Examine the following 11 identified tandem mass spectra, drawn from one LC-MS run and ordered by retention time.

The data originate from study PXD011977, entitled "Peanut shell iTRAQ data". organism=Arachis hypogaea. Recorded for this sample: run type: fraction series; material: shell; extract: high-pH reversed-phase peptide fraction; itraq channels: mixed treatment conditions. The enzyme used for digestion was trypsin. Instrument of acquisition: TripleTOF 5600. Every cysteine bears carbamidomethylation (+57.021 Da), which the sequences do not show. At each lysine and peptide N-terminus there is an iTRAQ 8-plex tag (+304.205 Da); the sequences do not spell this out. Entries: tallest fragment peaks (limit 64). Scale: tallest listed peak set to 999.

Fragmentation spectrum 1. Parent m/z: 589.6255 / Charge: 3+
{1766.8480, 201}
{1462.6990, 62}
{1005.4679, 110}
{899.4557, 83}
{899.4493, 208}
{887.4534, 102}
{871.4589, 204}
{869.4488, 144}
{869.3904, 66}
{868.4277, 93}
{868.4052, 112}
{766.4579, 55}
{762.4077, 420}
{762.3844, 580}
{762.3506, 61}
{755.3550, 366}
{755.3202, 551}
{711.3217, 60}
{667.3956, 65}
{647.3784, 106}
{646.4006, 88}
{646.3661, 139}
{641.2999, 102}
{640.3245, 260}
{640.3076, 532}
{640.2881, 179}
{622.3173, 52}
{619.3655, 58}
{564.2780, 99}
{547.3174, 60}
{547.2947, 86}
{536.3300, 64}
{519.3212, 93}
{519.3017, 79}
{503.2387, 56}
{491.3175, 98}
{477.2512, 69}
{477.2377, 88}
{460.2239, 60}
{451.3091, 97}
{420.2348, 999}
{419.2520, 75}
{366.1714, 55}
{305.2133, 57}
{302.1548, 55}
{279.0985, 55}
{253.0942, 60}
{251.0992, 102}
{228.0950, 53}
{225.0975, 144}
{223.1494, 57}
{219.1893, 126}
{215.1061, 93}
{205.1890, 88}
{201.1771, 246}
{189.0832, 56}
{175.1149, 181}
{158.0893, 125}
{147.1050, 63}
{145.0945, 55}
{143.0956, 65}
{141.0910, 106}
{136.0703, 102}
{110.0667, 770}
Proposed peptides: {"DVQDHIDYGTSGR": "99%"}
Matched intensity: 42%; Cleavages seen: 8 of 12; Order not shown by the fragments: Q3-D4, G9-G12
Interpreted peaks: y1 at 175.1149; y5 at 477.2377; y6 at 640.3076; y7 at 755.3202; y8 at 868.4052; y9 at 1005.4679; y9²⁺ at 503.2387; b1 at 420.2348; b2 at 519.3017; b4 at 762.3844; b5 at 899.4493; b7²⁺ at 564.2780; y1-NH3 at 158.0893; a2 at 491.3175; a3 at 619.3655; parent at 1766.8480; internal DHI at 366.1714

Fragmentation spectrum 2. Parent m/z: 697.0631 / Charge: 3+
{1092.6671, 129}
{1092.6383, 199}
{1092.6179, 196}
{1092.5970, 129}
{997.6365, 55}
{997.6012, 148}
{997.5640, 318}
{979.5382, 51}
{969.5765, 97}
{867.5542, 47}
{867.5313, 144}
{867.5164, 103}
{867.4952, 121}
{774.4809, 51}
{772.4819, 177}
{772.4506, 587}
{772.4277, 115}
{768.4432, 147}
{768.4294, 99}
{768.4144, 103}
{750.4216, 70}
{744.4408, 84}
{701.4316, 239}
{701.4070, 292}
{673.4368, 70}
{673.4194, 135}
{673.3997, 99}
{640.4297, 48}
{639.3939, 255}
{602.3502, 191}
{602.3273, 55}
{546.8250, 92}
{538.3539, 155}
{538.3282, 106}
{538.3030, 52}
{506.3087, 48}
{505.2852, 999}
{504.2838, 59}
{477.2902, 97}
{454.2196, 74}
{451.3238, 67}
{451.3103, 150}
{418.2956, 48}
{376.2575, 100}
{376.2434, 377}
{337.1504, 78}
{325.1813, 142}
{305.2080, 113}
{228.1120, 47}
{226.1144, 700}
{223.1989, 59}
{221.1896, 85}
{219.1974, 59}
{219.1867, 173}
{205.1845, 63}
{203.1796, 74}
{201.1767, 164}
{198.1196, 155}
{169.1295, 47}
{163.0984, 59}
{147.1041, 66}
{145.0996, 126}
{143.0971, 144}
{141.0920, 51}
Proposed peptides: {"AEPVAPQPQVETSK": "99%"}
Matched intensity: 44%; Cleavages seen: 11 of 13; Order not shown by the fragments: P6-Q7, P8-Q9
Interpreted peaks: y1 at 451.3238; y2 at 538.3539; y3 at 639.3939; y4 at 768.4432; y5 at 867.5164; y7 at 1092.6179; b1 at 376.2434; b2 at 505.2852; b3 at 602.3502; b4 at 701.4070; b5 at 772.4506; b7 at 997.5640; y4-H2O at 750.4216; y7-NH3²⁺ at 538.3030; y8-NH3²⁺ at 602.3273; b7-H2O at 979.5382; a2 at 477.2902; a4 at 673.4194

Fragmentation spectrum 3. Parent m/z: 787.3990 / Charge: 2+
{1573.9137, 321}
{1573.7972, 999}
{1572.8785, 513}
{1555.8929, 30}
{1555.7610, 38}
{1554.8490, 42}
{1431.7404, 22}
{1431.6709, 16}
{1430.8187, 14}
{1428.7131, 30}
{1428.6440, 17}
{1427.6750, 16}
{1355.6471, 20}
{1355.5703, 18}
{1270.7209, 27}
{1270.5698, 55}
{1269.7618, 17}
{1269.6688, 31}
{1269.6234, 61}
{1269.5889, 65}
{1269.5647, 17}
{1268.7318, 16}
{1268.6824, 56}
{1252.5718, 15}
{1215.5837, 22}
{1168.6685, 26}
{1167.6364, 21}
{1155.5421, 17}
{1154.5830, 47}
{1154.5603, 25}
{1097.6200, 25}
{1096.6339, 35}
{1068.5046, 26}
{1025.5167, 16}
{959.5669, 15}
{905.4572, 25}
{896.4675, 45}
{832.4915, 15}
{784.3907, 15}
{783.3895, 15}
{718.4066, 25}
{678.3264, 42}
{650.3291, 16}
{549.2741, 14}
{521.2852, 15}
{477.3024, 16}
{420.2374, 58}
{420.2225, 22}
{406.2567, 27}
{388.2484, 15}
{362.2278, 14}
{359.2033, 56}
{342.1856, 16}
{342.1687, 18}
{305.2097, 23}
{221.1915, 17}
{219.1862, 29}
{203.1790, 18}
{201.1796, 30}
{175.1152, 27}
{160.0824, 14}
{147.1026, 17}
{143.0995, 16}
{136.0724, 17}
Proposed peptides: {"DEEINYFPSR": "90%"}
Matched intensity: 11%; Cleavages seen: 7 of 9; Species: Arachis hypogaea; Order not shown by the fragments: P8-R10
Interpreted peaks: y3 at 359.2033; y6 at 783.3895; y7 at 896.4675; y8 at 1025.5167; y9 at 1154.5603; b1 at 420.2374; b2 at 549.2741; b3 at 678.3264; b5 at 905.4572; b6 at 1068.5046; b7 at 1215.5837; a2 at 521.2852; a3 at 650.3291; y6 isotope at 784.3907

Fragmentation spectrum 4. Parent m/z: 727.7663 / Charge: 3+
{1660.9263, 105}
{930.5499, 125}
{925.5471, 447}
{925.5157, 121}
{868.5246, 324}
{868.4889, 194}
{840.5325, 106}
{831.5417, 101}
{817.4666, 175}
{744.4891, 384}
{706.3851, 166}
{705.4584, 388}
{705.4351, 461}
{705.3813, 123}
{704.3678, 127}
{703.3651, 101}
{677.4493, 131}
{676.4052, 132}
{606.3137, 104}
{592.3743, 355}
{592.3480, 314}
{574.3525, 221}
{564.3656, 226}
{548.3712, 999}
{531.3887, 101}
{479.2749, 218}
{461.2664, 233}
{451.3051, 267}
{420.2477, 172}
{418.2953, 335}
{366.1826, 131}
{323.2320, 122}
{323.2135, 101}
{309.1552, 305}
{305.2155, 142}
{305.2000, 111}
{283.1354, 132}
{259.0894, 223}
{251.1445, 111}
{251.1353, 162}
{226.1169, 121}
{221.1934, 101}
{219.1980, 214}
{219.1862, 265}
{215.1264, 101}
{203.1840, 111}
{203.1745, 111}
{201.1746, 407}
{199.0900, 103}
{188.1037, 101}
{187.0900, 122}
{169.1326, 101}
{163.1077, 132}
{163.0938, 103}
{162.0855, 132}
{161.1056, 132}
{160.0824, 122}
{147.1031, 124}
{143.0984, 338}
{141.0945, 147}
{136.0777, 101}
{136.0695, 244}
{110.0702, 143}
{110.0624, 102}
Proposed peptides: {"SSIIYGPQTVSPVPK": "90%"}
Matched intensity: 27%; Cleavages seen: 6 of 14; Order not shown by the fragments: S1-S2, P7-S11, P12-V13, P14-K15
Interpreted peaks: y2 at 548.3712; y4 at 744.4891; b2 at 479.2749; b4 at 705.4351; b5 at 868.5246; b6 at 925.5157; b2-H2O at 461.2664; b3-H2O at 574.3525; a3 at 564.3656; a4 at 677.4493; imm(Y) at 136.0777

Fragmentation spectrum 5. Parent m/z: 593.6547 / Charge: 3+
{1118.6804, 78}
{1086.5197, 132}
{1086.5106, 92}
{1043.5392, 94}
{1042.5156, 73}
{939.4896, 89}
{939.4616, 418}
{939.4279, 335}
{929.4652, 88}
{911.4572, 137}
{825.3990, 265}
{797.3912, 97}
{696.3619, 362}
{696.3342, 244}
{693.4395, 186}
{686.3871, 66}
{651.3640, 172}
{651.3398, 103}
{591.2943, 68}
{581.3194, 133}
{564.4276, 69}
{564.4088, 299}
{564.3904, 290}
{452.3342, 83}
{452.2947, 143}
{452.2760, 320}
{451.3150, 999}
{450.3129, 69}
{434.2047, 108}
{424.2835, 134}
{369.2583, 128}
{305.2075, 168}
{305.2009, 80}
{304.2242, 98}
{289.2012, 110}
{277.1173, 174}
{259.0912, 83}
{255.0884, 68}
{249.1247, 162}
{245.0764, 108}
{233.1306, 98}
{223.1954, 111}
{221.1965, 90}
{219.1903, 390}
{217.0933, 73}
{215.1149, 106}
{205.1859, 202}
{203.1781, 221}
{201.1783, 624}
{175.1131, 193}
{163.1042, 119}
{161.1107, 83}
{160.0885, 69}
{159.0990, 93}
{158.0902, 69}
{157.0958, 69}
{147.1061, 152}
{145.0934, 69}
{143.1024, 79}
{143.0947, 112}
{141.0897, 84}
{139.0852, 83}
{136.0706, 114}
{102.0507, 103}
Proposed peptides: {"FEDENFELK": "99%"}
Matched intensity: 32%; Cleavages seen: 8 of 8; Order not shown by the fragments: none
Interpreted peaks: y1 at 451.3150; y2 at 564.4088; y3 at 693.4395; b1 at 452.2760; b2 at 581.3194; b3 at 696.3619; b4 at 825.3990; b5 at 939.4279; b6 at 1086.5106; y7-NH3²⁺ at 591.2943; a1 at 424.2835; a4 at 797.3912

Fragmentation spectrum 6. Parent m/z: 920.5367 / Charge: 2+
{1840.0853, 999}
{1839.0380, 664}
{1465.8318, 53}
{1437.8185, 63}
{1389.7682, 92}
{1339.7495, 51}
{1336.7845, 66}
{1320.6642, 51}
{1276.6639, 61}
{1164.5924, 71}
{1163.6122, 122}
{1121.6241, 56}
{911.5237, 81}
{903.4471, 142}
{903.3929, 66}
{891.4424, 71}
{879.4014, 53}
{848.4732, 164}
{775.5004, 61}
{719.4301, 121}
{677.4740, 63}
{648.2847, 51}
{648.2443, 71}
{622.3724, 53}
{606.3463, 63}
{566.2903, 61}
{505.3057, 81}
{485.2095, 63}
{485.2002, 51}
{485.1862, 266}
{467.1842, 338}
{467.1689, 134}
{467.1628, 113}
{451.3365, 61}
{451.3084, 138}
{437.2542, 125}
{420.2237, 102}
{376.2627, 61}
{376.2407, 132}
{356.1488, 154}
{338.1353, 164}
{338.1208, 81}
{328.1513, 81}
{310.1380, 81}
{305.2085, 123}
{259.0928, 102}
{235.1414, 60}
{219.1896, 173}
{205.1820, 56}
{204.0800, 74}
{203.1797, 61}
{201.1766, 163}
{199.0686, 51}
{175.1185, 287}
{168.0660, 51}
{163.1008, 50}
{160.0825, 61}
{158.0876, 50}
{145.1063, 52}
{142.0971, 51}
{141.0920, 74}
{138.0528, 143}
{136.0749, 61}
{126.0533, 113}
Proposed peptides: {"AETIEAEDLLK": "90%"}
Matched intensity: 10%; Cleavages seen: 6 of 10; Species: Arachis hypogaea; Order not shown by the fragments: A1-E2, A6-L9
Interpreted peaks: b2 at 505.3057; b3 at 606.3463; b4 at 719.4301; b5 at 848.4732; b9 at 1276.6639; b10 at 1389.7682; y4-NH3 at 775.5004; parent-H2O²⁺ at 911.5237

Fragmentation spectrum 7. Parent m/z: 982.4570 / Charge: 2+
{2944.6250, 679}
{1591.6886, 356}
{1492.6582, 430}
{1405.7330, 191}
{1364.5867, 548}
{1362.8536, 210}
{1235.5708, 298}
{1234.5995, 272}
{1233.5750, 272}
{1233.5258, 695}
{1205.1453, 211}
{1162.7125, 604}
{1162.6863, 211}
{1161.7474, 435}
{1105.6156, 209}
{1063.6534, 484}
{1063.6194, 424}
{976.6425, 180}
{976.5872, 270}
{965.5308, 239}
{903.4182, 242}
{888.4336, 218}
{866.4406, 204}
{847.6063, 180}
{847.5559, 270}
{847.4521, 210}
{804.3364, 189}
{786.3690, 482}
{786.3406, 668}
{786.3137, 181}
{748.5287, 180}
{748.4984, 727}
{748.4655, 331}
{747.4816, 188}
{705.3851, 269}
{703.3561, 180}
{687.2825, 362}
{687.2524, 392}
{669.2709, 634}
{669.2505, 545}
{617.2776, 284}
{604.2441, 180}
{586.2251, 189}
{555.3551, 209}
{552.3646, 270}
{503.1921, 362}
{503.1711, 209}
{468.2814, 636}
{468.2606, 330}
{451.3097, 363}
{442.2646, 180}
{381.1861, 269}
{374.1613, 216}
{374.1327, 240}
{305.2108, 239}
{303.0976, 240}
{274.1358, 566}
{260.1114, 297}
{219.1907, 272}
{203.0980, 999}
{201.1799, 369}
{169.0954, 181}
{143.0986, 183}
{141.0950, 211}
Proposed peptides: {"YFGTDDDDMQVVAPS": "90%"}
Matched intensity: 15%; Cleavages seen: 6 of 14; Order not shown by the fragments: F2-D5, Q10-V11, A13-S15
Interpreted peaks: y3 at 274.1358; b1 at 468.2814; b5 at 888.4336; b8 at 1233.5258; b9 at 1364.5867; b11 at 1591.6886; cleaved tag at 305.2108

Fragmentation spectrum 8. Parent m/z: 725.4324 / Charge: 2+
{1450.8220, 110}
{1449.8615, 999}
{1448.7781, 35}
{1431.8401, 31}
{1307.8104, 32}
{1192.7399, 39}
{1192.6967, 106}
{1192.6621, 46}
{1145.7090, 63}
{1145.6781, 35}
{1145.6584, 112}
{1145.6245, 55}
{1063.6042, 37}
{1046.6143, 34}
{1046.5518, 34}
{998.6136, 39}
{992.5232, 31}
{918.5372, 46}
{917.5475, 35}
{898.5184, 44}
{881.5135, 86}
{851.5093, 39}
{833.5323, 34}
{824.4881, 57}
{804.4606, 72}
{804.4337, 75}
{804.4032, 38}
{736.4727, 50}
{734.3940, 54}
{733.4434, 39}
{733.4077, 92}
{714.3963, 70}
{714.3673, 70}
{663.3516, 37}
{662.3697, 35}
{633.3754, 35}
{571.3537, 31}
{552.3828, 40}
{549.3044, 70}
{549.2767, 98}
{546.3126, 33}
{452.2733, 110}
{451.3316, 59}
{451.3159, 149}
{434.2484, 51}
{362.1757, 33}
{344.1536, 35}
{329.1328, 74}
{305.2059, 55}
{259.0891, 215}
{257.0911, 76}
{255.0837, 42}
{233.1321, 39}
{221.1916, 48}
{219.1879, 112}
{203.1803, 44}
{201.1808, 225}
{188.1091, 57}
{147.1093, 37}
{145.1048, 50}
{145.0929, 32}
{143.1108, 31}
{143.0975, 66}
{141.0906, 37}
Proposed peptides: {"FFDLATK": "90%"}
Matched intensity: 9%; Cleavages seen: 4 of 6; Order not shown by the fragments: L4-T6
Interpreted peaks: y1 at 451.3159; y4 at 736.4727; y5 at 851.5093; b1 at 452.2733; b3 at 714.3673; a2 at 571.3537

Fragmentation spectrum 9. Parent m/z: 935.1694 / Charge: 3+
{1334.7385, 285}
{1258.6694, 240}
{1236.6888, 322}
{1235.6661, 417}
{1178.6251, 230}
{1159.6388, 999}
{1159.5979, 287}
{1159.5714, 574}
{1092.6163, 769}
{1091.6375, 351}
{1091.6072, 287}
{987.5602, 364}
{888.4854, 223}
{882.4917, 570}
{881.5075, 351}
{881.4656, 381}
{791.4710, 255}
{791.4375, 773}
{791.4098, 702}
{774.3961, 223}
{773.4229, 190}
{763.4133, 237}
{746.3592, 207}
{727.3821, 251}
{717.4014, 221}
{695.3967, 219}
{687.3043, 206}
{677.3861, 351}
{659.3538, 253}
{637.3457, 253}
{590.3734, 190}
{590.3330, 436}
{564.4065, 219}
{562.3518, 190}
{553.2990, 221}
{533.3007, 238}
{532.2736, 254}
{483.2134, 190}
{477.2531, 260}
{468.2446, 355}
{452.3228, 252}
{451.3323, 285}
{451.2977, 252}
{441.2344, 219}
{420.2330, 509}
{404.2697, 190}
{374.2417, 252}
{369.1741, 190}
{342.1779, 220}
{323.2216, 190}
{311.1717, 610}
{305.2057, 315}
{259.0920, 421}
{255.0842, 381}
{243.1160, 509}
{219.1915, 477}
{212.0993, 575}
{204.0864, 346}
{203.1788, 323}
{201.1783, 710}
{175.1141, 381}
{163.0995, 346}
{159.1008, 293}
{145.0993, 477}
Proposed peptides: {"DGLSNPVGDVPNVGSPLPGGGPPFPR": "99%"}
Matched intensity: 29%; Cleavages seen: 14 of 25; Order not shown by the fragments: L3-S4, G8-D9, P11-N12, P16-L17, P18-G19, G20-R26
Interpreted peaks: y7 at 727.3821; y9 at 881.4656; y9²⁺ at 441.2344; y11 at 1091.6072; y12 at 1178.6251; y13 at 1235.6661; y14 at 1334.7385; y16²⁺ at 773.4229; b1 at 420.2330; b2 at 477.2531; b4 at 677.3861; b5 at 791.4098; b6 at 888.4854; b7 at 987.5602; b9 at 1159.5979; b10 at 1258.6694; b4-H2O at 659.3538; b5-NH3 at 774.3961; a3 at 562.3518; internal NPV at 311.1717

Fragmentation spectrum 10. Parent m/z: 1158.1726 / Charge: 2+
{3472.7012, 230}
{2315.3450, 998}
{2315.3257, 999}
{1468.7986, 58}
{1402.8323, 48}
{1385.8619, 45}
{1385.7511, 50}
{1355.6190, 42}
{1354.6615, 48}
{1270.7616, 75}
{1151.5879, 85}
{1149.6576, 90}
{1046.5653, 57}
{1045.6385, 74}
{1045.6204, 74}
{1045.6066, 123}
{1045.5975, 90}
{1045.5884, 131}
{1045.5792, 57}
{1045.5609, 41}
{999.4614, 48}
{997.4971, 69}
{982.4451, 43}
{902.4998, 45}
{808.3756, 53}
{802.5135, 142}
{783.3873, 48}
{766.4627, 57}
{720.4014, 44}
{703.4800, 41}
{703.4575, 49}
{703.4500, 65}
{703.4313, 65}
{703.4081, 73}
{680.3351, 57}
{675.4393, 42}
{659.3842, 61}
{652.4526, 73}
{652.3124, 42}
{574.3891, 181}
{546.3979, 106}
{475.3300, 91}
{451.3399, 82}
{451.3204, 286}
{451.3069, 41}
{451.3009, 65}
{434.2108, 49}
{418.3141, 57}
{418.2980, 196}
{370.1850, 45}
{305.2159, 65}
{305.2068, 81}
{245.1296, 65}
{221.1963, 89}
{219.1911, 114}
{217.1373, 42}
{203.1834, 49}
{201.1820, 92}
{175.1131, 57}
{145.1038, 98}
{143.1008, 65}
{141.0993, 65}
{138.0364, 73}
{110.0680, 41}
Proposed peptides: {"LGVEVQDLPFFDTVK": "99%"}
Matched intensity: 33%; Cleavages seen: 7 of 14; Species: Arachis hypogaea; Order not shown by the fragments: G2-V3, V5-Q6, L8-F11, D12-V14
Interpreted peaks: y1 at 451.3204; y4 at 766.4627; y9 at 1385.7511; b1 at 418.2980; b3 at 574.3891; b4 at 703.4313; b7 at 1045.5792; a3 at 546.3979; a4 at 675.4393; parent-NH3²⁺ at 1149.6576; parent at 2315.3257; cleaved tag at 305.2159

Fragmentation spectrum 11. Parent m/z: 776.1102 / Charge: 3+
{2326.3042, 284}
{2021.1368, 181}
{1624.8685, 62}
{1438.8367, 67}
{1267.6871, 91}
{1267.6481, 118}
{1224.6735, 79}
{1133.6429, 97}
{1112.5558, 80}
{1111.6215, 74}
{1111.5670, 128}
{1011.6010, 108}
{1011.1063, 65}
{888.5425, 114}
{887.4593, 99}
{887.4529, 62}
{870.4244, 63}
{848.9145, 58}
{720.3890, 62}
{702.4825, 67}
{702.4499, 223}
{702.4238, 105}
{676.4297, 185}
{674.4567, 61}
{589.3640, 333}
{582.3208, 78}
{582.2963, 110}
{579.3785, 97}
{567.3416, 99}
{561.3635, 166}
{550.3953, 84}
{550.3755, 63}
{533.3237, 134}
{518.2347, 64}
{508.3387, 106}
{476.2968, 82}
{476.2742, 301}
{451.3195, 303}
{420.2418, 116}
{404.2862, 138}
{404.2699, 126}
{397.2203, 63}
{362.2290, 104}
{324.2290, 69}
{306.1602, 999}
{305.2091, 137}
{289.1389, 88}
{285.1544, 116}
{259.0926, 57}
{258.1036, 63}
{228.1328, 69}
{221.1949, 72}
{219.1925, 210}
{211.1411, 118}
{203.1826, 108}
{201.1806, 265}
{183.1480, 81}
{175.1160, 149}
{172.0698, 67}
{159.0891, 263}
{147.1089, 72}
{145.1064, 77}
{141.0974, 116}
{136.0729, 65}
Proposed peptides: {"GNLIWPLLLDNVRPDMR": "99%"}
Matched intensity: 41%; Cleavages seen: 8 of 16; Order not shown by the fragments: W5-D10, N11-R13, P14-D15
Interpreted peaks: y1 at 175.1160; y2 at 306.1602; y4 at 518.2347; y7 at 887.4529; y13 at 1624.8685; b1 at 362.2290; b2 at 476.2742; b3 at 589.3640; b4 at 702.4499; b15 at 2021.1368; y7-NH3 at 870.4244; a3 at 561.3635; parent at 2326.3042; internal PLL at 324.2290; internal IWP at 397.2203; imm(W) at 159.0891